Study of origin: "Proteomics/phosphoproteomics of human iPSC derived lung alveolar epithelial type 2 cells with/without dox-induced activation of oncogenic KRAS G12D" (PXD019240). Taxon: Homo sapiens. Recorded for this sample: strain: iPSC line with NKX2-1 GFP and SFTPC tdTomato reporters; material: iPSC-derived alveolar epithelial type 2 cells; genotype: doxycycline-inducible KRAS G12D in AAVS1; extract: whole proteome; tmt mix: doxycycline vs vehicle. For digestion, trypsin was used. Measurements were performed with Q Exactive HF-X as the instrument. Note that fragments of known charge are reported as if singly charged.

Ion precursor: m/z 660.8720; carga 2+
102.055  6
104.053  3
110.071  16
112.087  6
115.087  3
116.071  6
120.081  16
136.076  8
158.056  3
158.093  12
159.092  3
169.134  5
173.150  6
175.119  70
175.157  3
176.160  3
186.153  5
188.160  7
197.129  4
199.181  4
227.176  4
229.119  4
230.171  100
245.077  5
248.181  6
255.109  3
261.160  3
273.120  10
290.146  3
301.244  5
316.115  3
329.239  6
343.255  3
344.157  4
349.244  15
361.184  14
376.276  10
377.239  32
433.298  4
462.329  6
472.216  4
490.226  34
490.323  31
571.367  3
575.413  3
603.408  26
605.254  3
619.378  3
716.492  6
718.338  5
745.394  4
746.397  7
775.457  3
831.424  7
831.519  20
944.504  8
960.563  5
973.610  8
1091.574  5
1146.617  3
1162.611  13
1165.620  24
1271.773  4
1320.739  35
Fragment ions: 102.055: imm E | 112.087: imm R-NH3 | 120.081: imm F | 158.093: y1-NH3+ | 175.119: y1+ | 199.181: int. LI-CO | 227.176: int. LI | 229.119: int. ID | 230.171: cleaved tag | 245.077: int. DE | 273.120: y2-NH3+ | 290.146: y2+ | 316.115: int. DEA | 344.157: y3-NH3+ | 349.244: a1+ | 361.184: y3+ | 377.239: b1+ | 462.329: a2+ | 472.216: y4-H2O+ | 490.226: y4+ | 490.323: b2+ | 575.413: a3+ | 603.408: b3+ | 605.254: y5+ | 716.492: b4+ | 718.338: y6+ | 831.424: y7+ | 831.519: b5+ | 944.504: y8+ | 960.563: b6+ | 1146.617: b8+ | 1320.739: precursor+
Sequences that fit:
  (+229.16)-FLIIDEADR [0.99]
Monoisotopic mass: 1319.7288 Da
Share of listed intensity explained: 73%
Backbone bonds with an ion: 8 of 8
Source protein: ATP-dependent RNA helicase DDX51 (DDX51, Q8N8A6)
Organism: Homo sapiens
Residues the ladder does not order: none